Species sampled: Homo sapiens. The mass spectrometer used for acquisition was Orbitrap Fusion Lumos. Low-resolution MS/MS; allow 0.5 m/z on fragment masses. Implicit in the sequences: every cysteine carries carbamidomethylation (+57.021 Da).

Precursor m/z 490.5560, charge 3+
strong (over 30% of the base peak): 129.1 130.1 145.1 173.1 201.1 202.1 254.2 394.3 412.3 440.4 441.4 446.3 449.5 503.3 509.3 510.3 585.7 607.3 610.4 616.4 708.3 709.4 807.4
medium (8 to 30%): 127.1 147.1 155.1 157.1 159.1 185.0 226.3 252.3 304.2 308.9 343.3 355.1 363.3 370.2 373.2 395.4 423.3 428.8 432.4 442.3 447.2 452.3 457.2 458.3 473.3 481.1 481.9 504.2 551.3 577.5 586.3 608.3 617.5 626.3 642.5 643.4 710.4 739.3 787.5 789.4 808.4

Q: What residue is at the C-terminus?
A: Lysine, K.

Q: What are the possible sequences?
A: SNS[Phospho]WQGNLGGNKK
Posterior probability: 85%
Lower-ranked matches: S[Phospho]NSWQGNLGGNKK [15%]

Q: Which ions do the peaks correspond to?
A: y1-H2O+ 129.1; y1+ 147.1; immonium W 159.1; b2-NH3+ or b3++ 185.0; y5++ 252.3; y6++ 308.9; y8++ 394.3; y4+ 446.3; y4+ isotope 447.2; b4-H3PO4+ 457.2; y5+ 503.3; y5+ isotope 504.2; y10++ 551.3; y6+ 616.4; y6+ isotope 617.5; y8+ 787.5

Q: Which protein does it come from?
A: Disintegrin and metalloproteinase domain-containing protein 22 (ADAM22, Q9P0K1), residues 832 to 844.

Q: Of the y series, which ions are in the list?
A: y1, y4, y5, y6, y8 and y10.